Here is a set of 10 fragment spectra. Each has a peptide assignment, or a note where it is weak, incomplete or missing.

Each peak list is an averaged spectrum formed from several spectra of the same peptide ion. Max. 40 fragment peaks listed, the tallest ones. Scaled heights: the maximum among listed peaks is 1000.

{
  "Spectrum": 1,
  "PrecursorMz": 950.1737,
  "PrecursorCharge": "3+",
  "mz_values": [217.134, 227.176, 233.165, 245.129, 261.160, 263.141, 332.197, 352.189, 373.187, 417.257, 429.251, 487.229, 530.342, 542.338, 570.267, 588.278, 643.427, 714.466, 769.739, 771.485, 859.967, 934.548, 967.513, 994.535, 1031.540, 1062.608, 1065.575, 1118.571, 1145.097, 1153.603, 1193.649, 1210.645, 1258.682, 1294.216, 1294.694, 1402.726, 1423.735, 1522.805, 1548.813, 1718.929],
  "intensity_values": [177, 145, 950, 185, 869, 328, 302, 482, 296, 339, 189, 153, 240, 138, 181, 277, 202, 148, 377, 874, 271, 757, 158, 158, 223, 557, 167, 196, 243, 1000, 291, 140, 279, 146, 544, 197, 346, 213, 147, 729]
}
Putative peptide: FIAPLPFQN(deam)TPVVETMQYGALLGGKR
Conf.: fairly confident, 95%
Calculated mass: 2847.4993 Da; Cleavages seen: 16 of 25; Organism: Escherichia coli
Peak assignments: 417.257: y4; 530.342: y5; 643.427: y6; 714.466: y7; 771.485: y8; 934.548: y9; 1062.608: y10; 1193.649: y11; 1294.694: y12; 1423.735: y13; 1522.805: y14; 1718.929: y16; 859.967: y16++; 1210.645: y22++; 261.160: b2; 332.197: b3; 429.251: b4; 542.338: b5; 1145.097: y21-H2O++; 233.165: a2; 217.134: int PF-CO; 227.176: int LL; 245.129: int PF; 373.187: int PFQ

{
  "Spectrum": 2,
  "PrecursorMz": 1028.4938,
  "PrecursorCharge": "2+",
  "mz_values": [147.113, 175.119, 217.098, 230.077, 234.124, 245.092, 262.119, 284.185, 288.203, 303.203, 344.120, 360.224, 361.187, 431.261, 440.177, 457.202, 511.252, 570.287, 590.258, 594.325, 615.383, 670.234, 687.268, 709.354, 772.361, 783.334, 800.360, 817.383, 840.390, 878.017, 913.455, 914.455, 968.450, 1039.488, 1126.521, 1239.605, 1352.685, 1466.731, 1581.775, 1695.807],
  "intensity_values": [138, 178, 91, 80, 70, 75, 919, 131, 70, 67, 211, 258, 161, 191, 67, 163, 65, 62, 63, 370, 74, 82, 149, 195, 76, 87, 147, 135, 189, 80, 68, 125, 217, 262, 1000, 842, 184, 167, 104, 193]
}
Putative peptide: FNVNN(deam)NIISAQMDYAGGVK
Conf.: leaning, 80%
Also possible: FNVN(deam)NNIISAQMDYAGGVK, doubtful, 20%
Organism: Escherichia coli
Peak assignments (top candidate): 147.113: y1; 303.203: y3; 360.224: y4; 431.261: y5; 594.325: y6; 709.354: y7; 840.390: y8; 968.450: y9; 1039.488: y10; 1126.521: y11; 1239.605: y12; 1352.685: y13; 1466.731: y14; 1695.807: y16; 262.119: b2; 361.187: b3; 590.258: b5; 817.383: b7; 245.092: b2-NH3; 687.268: b6-NH3; 800.360: b7-NH3; 234.124: a2; 230.077: int NN(deam); 344.120: int NN(deam)N; 457.202: int NN(deam)NI

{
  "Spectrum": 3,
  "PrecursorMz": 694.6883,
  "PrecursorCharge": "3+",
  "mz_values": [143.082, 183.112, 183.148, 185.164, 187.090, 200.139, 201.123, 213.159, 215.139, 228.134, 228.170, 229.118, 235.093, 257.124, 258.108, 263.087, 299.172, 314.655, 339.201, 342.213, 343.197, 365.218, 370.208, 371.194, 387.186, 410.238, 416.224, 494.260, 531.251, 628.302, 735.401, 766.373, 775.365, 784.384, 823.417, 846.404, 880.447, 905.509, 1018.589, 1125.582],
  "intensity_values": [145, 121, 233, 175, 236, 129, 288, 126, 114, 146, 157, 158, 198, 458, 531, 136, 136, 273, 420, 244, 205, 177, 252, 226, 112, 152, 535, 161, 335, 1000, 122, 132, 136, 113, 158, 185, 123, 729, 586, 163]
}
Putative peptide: EVVNDN(deam)ILPLQAFPN(deam)GSPR
Conf.: tentative, 45%
Also possible: EVVN(deam)DNILPLQAFPN(deam)GSPR, doubtful, 35%; EVVNDNILPLQ(deam)AFPN(deam)GSPR, doubtful, 5%
Organism: Escherichia coli
Peak assignments (top candidate): 416.224: y4; 531.251: y5; 628.302: y6; 314.655: y6++; 775.365: y7; 846.404: y8; 229.118: b2; 257.124: y5-H2O++; 880.447: b8-H2O; 201.123: a2; 339.201: int PLQ; 410.238: int PLQA

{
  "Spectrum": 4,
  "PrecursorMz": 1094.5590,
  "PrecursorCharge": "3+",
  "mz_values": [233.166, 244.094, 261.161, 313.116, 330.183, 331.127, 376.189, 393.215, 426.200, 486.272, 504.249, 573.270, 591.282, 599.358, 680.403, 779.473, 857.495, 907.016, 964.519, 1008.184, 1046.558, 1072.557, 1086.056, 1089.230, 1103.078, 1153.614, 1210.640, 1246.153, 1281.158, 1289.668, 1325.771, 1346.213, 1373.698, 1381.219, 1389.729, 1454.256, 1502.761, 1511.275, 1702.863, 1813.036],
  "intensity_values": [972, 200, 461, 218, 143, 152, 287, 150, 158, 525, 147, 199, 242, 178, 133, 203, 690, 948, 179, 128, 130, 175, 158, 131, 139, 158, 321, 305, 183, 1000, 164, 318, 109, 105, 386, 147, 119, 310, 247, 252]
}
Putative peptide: FIDQSISANTNYDPSRFPSGKVPMQQLLK
Conf.: fairly confident, 90%
Calculated mass: 3280.6550 Da; Cleavages seen: 13 of 28; Organism: Escherichia coli
Peak assignments: 857.495: y7; 1325.771: y12; 1813.036: y16; 907.016: y16++; 964.519: y17++; 1103.078: y19++; 1153.614: y20++; 1210.640: y21++; 1246.153: y22++; 1289.668: y23++; 1346.213: y24++; 1389.729: y25++; 1511.275: y27++; 261.161: b2; 376.189: b3; 504.249: b4; 591.282: b5; 1281.158: y23-NH3++; 1381.219: y25-NH3++; 573.270: b5-H2O; 1502.761: b27-H2O++; 233.166: a2; 244.094: int DQ; 313.116: int DQS-H2O; 331.127: int DQS

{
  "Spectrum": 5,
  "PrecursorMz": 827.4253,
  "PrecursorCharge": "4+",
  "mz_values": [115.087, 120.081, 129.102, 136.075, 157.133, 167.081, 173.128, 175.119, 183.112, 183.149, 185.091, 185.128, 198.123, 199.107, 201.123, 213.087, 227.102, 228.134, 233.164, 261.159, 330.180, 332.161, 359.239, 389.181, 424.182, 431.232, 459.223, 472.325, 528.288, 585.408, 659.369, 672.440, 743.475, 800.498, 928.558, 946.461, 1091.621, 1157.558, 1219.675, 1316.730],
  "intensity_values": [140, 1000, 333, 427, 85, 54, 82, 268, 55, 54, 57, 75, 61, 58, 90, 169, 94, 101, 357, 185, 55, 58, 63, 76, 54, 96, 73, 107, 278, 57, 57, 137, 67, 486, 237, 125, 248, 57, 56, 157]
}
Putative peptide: FLDEKGQQPNPDFVLN(deam)FPQYQGASILLAR
Conf.: leaning, 80%
Also possible: FLDEKGQQPN(deam)PDFVLNFPQYQGASILLAR, doubtful, 15%
Organism: Escherichia coli
Peak assignments (top candidate): 175.119: y1; 359.239: y3; 472.325: y4; 585.408: y5; 672.440: y6; 743.475: y7; 800.498: y8; 928.558: y9; 1091.621: y10; 1219.675: y11; 1316.730: y12; 261.159: b2; 946.461: b8; 1157.558: b10; 233.164: a2; 157.133: int LA-CO; 173.128: int SI-CO; 183.112: int SI-H2O; 185.091: int PD-CO; 185.128: int LA; 201.123: int SI; 213.087: int PD; 389.181: int PQY; 424.182: int PNPD; 459.223: int PDFV; 120.081: immonium F; 136.075: immonium Y

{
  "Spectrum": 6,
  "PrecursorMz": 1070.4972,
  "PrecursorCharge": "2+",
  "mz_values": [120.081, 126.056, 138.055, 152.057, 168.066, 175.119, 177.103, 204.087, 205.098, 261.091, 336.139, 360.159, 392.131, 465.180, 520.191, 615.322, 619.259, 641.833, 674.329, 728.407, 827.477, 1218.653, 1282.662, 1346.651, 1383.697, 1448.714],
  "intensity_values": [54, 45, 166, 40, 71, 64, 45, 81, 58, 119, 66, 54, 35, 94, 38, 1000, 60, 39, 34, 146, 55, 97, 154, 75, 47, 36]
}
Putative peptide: GFMEVETPM(ox)M(ox)QVIPGGASAR
Conf.: fairly confident, 90%
Calculated mass: 2138.9799 Da; Cleavages seen: 8 of 19; Organism: Escherichia coli
Peak assignments: 175.119: y1; 615.322: y7; 728.407: y8; 827.477: y9; 1346.651: y13; 205.098: b2; 336.139: b3; 465.180: b4; 1282.662: y13-CH4SO; 1383.697: y14-CH4SO; 177.103: a2; 261.091: int ME; 360.159: int MEV; 392.131: int PM(ox)M(ox); 520.191: int PM(ox)M(ox)Q; 619.259: int PM(ox)M(ox)QV; 120.081: immonium F

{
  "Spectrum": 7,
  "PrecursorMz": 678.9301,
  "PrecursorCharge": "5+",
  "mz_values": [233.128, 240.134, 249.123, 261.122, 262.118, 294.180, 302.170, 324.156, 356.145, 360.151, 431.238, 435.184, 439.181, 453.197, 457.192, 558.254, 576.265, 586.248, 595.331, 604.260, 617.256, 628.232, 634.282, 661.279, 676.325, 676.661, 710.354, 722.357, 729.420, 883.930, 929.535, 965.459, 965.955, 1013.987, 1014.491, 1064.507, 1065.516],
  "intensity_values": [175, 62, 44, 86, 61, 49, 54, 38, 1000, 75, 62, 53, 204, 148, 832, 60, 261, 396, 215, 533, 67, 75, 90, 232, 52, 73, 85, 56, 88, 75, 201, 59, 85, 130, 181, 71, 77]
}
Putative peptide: FNDSGIVGC(cam)LTVTPYYNRPSQEGLYQHFK
Conf.: fairly confident, 90%
Calculated mass: 3389.6139 Da; Cleavages seen: 9 of 28; Organism: Escherichia coli
Peak assignments: 294.180: y2; 431.238: y3; 722.357: y5; 883.930: y14++; 965.459: y15++; 1013.987: y16++; 676.325: y16+++; 1064.507: y17++; 262.118: b2; 634.282: b6; 617.256: b6-NH3; 676.661: y16+++ iso1; 965.955: y15++ iso1; 1014.491: y16++ iso1

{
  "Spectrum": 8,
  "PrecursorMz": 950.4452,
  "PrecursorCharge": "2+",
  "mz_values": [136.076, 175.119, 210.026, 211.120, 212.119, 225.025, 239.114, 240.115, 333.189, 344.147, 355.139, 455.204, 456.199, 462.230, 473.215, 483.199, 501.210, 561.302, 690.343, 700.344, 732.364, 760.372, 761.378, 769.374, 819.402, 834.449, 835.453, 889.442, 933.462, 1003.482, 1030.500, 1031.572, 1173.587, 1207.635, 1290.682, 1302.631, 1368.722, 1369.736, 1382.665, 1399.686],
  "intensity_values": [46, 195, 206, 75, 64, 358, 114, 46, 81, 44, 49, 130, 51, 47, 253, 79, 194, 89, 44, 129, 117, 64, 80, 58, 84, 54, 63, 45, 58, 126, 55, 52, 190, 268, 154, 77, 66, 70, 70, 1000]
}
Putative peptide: FDTHPEGLNQAEVESAR
Conf.: confident, 99%
Calculated mass: 1898.8759 Da; Cleavages seen: 12 of 16; Organism: Escherichia coli
Peak assignments: 175.119: y1; 333.189: y3; 462.230: y4; 561.302: y5; 690.343: y6; 761.378: y7; 889.442: y8; 1003.482: y9; 1173.587: y11; 1302.631: y12; 1399.686: y13; 700.344: y13++; 819.402: y15++; 501.210: b4; 1382.665: y13-NH3; 483.199: b4-H2O; 473.215: a4; 211.120: int TH-CO; 239.114: int TH; 240.115: int TH iso1

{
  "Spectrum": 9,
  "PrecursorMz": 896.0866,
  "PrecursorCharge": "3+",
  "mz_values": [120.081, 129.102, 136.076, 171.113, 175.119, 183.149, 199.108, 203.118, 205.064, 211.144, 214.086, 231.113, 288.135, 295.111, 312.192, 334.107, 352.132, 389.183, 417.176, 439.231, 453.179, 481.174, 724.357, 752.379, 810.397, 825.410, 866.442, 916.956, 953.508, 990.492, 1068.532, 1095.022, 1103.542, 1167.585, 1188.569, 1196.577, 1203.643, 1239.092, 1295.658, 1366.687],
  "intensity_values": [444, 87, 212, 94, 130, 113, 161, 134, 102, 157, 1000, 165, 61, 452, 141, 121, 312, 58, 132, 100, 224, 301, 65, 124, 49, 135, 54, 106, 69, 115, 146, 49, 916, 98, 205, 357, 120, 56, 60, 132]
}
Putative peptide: FM(ox)GEPEFTIDNADQYPEILRER
Conf.: fairly confident, 90%
Calculated mass: 2685.2381 Da; Cleavages seen: 9 of 21; Organism: Escherichia coli
Peak assignments: 175.119: y1; 1203.643: y9; 752.379: y12++; 866.442: y14++; 916.956: y15++; 990.492: y16++; 1103.542: y18++; 1196.577: y20++; 295.111: b2; 352.132: b3; 481.174: b4; 1095.022: y18-NH3++; 231.113: b2-CH4SO; 288.135: b3-CH4SO; 417.176: b4-CH4SO; 453.179: a4; 205.064: int M(ox)G; 334.107: int M(ox)GE; 389.183: int QYP; 120.081: immonium F; 136.076: immonium Y

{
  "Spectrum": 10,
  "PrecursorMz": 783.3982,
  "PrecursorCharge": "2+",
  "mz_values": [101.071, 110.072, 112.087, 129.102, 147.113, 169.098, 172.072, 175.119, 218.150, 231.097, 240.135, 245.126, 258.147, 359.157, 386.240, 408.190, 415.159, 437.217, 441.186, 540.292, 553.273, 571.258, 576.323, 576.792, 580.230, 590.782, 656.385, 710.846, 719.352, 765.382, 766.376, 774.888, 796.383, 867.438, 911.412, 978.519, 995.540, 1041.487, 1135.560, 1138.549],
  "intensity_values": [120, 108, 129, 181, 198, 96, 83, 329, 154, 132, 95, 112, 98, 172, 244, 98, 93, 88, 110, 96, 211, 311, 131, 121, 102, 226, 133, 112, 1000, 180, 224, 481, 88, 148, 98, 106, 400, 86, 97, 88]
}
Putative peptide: GGGNERPQNNRPAAK
Conf.: confident, 99%
Calculated mass: 1564.7818 Da; Cleavages seen: 8 of 14; Organism: Escherichia coli
Peak assignments: 147.113: y1; 218.150: y2; 386.240: y4; 656.385: y6; 995.540: y9; 576.323: y10++; 172.072: b3; 415.159: b5; 571.258: b6; 796.383: b8; 590.782: b11++; 129.102: y1-H2O; 978.519: y9-NH3; 774.888: prec-NH3++; 240.135: int PAA; 101.071: immonium Q; 112.087: immonium R-NH3

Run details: Sample species: Escherichia coli. Precursor fragmentation: HCD.